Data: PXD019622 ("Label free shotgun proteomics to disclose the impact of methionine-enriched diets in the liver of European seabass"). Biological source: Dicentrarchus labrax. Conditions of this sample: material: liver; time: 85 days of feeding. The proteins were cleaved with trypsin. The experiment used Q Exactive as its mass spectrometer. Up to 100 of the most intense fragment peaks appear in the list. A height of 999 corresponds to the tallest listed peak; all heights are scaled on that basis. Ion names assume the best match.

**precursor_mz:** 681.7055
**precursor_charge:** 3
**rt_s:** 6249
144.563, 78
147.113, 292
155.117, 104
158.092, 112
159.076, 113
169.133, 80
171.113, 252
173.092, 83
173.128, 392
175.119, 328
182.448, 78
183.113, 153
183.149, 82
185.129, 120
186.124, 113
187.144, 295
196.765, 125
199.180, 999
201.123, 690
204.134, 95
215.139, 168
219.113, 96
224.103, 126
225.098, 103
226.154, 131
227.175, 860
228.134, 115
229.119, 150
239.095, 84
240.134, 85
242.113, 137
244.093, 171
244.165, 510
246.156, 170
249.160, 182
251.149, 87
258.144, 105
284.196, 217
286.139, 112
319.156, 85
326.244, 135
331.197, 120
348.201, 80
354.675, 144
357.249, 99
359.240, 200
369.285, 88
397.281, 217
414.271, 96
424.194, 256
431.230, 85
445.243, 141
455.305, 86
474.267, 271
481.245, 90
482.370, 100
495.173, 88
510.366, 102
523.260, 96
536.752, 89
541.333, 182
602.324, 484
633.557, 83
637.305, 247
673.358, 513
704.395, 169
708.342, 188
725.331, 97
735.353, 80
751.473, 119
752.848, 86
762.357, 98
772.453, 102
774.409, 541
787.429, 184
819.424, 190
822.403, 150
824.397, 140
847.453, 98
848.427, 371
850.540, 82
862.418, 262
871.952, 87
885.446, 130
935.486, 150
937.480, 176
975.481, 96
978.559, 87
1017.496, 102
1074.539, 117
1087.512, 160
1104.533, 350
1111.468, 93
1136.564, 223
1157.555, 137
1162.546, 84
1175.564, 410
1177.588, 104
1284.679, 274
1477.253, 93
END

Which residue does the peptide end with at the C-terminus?
R (arginine).

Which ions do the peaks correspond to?
y1 at 175.119, y2 at 246.156, y3 at 359.240, y4 at 474.267, y5 at 602.324, y6 at 673.358, y7 at 774.409, y9 at 1017.496, y10 at 1104.533, y11 at 1175.564, b2 at 227.175, b3 at 326.244, b4 at 397.281, b5 at 510.366, y1-NH3 at 158.092, y8-NH3 at 885.446, y11-H2O at 1157.555, b8-H2O at 751.473, b9-H2O at 850.540, a2 at 199.180, a4 at 369.285, a5 at 482.370, int. VAS-H2O at 240.134, int. VAS at 258.144, int. LVA at 284.196

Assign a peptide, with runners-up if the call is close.
* LLVALGTTVASDQTAQDLAR, probability 99%